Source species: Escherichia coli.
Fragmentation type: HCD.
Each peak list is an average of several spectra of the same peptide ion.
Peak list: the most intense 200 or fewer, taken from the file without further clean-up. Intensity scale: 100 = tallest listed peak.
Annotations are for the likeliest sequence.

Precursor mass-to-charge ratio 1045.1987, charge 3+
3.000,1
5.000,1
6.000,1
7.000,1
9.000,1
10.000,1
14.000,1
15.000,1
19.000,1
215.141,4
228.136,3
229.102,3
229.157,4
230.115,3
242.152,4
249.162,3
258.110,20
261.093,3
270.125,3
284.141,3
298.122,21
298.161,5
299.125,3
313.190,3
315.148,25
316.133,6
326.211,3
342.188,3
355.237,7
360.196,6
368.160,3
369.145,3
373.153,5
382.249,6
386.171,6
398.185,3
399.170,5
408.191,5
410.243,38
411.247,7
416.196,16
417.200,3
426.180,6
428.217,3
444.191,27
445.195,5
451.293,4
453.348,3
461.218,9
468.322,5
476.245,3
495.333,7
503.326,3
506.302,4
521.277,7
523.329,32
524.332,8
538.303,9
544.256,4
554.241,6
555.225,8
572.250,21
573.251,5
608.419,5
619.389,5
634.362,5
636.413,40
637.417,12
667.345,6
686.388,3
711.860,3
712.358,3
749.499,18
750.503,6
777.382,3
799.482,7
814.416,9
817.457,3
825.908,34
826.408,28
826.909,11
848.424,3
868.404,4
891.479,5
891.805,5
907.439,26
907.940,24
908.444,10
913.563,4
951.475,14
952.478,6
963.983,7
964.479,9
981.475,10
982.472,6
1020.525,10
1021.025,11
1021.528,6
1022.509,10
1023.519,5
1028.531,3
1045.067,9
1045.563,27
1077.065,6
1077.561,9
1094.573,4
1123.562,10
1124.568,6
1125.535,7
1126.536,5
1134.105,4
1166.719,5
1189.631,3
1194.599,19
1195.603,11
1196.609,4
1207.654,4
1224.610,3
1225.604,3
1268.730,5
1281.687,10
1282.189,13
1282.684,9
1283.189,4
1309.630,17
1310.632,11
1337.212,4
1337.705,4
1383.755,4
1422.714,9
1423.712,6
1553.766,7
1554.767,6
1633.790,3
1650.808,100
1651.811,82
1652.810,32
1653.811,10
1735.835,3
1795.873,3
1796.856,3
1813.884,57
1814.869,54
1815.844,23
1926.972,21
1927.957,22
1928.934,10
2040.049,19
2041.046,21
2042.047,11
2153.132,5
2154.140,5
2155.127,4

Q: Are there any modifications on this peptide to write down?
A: The answer is no.

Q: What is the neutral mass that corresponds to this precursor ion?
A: Neutral mass: 3132.574 Da; formula: (m/z − 1.00728) × 3.

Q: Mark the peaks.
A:
538.303,y4
667.345,y5 +E
814.416,y6 +F
951.475,y7 +H
476.245,y7++
1022.509,y8 +A
1123.562,y9 +T
1194.599,y10 +A
1309.630,y11 +D
1422.714,y12 +L
711.860,y12++
1553.766,y13 +M
777.382,y13++
1650.808,y14 +P
825.908,y14++
1813.884,y15 +Y
907.439,y15++
1926.972,y16 +I
963.983,y16++
2040.049,y17 +L
1020.525,y17++
2153.132,y18 +I
1077.065,y18++
1281.687,y22++
1021.528,y26+++
258.110,b3 +AGE
444.191,b4 +W
572.250,b5 +Q
868.404,b8 +PAQ
1094.573,b10 +LI
1207.654,b11 +L
521.277,y4-NH3
1633.790,y14-NH3
1795.873,y15-H2O
1337.212,y23-NH3++
426.180,b4-H2O
554.241,b5-H2O
555.225,b5-NH3
230.115,a3
416.196,a4
544.256,a5
229.102,int PM
242.152,int QL
298.122,int EW-H2O
313.190,int AQL
315.148,int WQ
316.133,int EW
342.188,int PML
355.237,int QLI
373.153,int GEW
410.243,int PAQL
453.348,int LILI
468.322,int QLIL
503.326,int ILIY
523.329,int PAQLI
636.413,int PAQLIL
299.125,int EW-H2O iso1
411.247,int PAQL iso1
417.200,a4 iso1
445.195,b4 iso1
524.332,int PAQLI iso1
573.251,b5 iso1
637.417,int PAQLIL iso1
712.358,y12++ iso1
826.408,y14++ iso1
826.909,y14++ iso2
907.940,y15++ iso1
908.444,y15++ iso2
952.478,y7 iso1
964.479,y16++ iso1
1021.025,y17++ iso1
1023.519,y8 iso1
1077.561,y18++ iso1
1124.568,y9 iso1
1195.603,y10 iso1
1196.609,y10 iso2
1282.189,y22++ iso1
1282.684,y22++ iso2
1283.189,y22++ iso3
1310.632,y11 iso1
1337.705,y23-NH3++ iso1
1423.712,y12 iso1
1554.767,y13 iso1
1651.811,y14 iso1
1652.810,y14 iso2
1653.811,y14 iso3
1796.856,y15-H2O iso1
1814.869,y15 iso1
1815.844,y15 iso2
1927.957,y16 iso1
1928.934,y16 iso2
2041.046,y17 iso1
2042.047,y17 iso2
2154.140,y18 iso1
2155.127,y18 iso2

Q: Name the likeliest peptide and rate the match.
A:
* AGEWQPAQLILIYPMLDATAHFESYIR, confident, 99%